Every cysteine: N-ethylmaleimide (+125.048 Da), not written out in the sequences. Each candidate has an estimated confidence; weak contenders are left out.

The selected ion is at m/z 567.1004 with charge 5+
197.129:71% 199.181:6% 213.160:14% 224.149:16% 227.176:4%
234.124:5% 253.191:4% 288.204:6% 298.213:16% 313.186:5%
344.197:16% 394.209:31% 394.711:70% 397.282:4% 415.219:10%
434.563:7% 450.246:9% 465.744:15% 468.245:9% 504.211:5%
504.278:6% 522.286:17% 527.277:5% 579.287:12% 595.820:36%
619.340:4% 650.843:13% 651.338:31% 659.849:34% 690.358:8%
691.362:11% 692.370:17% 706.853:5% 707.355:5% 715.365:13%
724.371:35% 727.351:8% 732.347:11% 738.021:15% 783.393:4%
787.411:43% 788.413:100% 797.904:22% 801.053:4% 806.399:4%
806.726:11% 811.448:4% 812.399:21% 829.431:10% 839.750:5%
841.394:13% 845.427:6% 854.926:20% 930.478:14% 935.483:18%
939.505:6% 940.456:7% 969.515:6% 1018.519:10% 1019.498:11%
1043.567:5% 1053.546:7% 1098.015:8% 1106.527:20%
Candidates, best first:
#1 ALLVSK(+8.01)PDYQNFEQFLTHLEHQR(+10.01)	0.99
Molecular formula: C116[13C]12H193N29[15N]6O37 | Explained intensity: 47% | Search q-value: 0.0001 | Protein match: Deoxyribodipyrimidine photo-lyase (phr, Q24443) | Species: Drosophila melanogaster | Precursor neutral mass: 2830.466 Da | Order not shown by the fragments: A1-L3, P7-Q10, Q22-R23
Assignments: 199.18 int LL-CO | 213.16 int LV | 224.15 int SK(+8.01) | 227.18 int LL | 298.21 b3 | 313.19 y2 | 397.28 b4 | 415.22 y6++ | 450.25 y3 | 465.74 y7++ | 504.21 int PDYQ | 522.29 y8++ | 579.29 y4 | 595.82 y9++ | 619.34 b11++ | 650.84 y10-H2O++ | 651.34 y10-NH3++ | 659.85 y10++ | 692.37 y5 | 715.37 y11-H2O++ | 724.37 y11++ | 738.02 y17+++ | 783.39 y18+++ | 797.90 y12++ | 812.40 y19+++ | 829.43 y6 | 845.43 y20+++ | 854.93 y13++ | 930.48 y7 | 1043.57 y8 | 1098.02 y17-NH3++ | 1106.53 y17++

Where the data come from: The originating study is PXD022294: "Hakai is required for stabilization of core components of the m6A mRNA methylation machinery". The sample under study is from Drosophila melanogaster. Sample details: strain: S2R+; material: cells; silac mix: Hakai knockdown (heavy) vs lacZ control knockdown (light), forward. The protein sample was treated with trypsin for digestion. MS instrument: Q Exactive Plus | fragmentation: HCD.